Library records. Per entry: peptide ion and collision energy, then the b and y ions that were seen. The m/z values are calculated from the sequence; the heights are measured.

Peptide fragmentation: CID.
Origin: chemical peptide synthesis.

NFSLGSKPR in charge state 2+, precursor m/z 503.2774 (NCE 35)
175.1190	5	y1
262.1186	38	b2
272.1717	21	y2
329.2057	5	y6²⁺
349.1506	13	b3
372.7218	58	y7²⁺
400.2667	7	y3
446.2560	31	y8²⁺
462.2347	1	b4
487.2987	15	y4
519.2562	2	b5
544.3202	94	y5
606.2882	3	b6
657.4042	48	y6
734.3832	3	b7
744.4363	100	y7

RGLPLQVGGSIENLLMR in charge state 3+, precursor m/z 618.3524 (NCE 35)
175.1190	3	y1
269.1790	1	b5²⁺
306.1594	43	y2
323.6889	2	y5²⁺
327.2139	5	b3
333.2083	12	b6²⁺
382.7425	19	b7²⁺
388.2102	4	y6²⁺
411.2532	26	b8²⁺
419.2435	26	y3
424.2667	2	b4
439.7640	8	b9²⁺
444.7522	5	y7²⁺
483.2800	58	b10²⁺
488.2682	7	y8²⁺
516.7789	11	y9²⁺
532.3276	12	y4
537.3508	17	b5
539.8220	20	b11²⁺
545.2897	16	y10²⁺
594.8239	19	y11²⁺
604.3433	47	b12²⁺
646.3705	22	y5
658.8532	6	y12²⁺
661.3647	13	b13²⁺
665.4093	30	b6
715.3952	7	y13²⁺
717.9068	32	b14²⁺
763.9216	6	y14²⁺
764.4777	15	b7
774.4489	100	b15²⁺
775.4131	72	y6
820.4636	8	y15²⁺
821.4992	20	b8
839.9691	54	b16²⁺
848.9744	2	y16²⁺
878.5207	8	b9
888.4971	9	y7
965.5527	7	b10
975.5292	6	y8
1032.5507	10	y9
1078.6367	2	b11
1089.5721	10	y10
1188.6405	2	y11

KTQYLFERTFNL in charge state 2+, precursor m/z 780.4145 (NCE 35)
230.1499	5	b2
246.1448	4	y2
358.2085	4	b3
393.2133	10	y3
494.2609	2	y4
520.2822	2	y8²⁺
521.2719	6	b4
533.7877	2	b8²⁺
584.3115	6	b9²⁺
601.8138	2	y9²⁺
634.3559	21	b5
650.3621	45	y5
657.8457	37	b10²⁺
665.8431	1	y10²⁺
714.8671	100	b11²⁺
716.3670	16	y11²⁺
910.4669	17	b7
926.4730	100	y7
1039.5571	63	y8
1066.5680	12	b8
1167.6157	7	b9
1202.6205	49	y9
1314.6841	14	b10
1330.6790	34	y10
1431.7267	46	y11